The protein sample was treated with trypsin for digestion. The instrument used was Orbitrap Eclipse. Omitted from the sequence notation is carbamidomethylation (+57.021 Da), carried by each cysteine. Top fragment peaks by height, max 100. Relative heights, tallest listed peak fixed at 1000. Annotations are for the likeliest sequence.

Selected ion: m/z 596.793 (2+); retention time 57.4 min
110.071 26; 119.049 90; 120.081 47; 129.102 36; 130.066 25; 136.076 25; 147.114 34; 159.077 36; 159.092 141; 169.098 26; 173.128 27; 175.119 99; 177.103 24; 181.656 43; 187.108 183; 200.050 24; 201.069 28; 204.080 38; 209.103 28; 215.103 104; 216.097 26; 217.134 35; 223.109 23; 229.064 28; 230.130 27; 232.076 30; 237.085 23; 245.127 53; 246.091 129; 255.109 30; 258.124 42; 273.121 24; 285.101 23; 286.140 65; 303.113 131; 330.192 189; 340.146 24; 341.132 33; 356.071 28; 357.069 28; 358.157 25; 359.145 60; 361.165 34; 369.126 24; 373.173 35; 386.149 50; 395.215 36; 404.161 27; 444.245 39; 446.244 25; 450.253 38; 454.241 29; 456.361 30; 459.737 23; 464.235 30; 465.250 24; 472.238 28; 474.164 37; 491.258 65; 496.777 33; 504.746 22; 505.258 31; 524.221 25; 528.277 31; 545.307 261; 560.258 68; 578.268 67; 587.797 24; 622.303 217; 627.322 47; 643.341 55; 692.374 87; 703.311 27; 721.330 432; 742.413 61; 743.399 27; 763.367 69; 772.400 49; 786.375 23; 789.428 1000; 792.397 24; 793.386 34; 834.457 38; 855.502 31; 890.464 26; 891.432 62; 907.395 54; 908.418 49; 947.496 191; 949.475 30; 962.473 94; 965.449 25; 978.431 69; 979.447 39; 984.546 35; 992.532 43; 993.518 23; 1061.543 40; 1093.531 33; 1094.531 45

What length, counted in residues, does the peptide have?
A total of 11 residues.

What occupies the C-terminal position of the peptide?
R = arginine.

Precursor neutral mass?
Evaluating 2 × (m/z − 1.00728) gives 1191.571 Da.

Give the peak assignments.
175.119: y1 +R, 545.307: y5, 692.374: y6 +F, 789.428: y7 +P, 395.215: y7 2+, 890.464: y8 +T, 947.496: y9 +G, 1061.543: y10 +N, 246.091: b2 +MN, 303.113: b3 +G, 404.161: b4 +T, 528.277: y5-NH3, 772.400: y7-NH3, 465.250: y9-H2O 2+, 229.064: b2-NH3, 285.101: b3-H2O, 386.149: b4-H2O, 587.797: precursor-H2O 2+, 255.109: internal NGT-H2O, 273.121: internal NGT, 120.081: imm F

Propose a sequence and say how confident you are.
MNGTPFPTTAR (99%)
Probable co-eluting peptide: DVAWPCSETK, 2+, precursor 596.77. Ions: 147.114: y1, 215.103: b2, 286.140: b3, 464.235: y4, 907.395: y7, 978.431: y8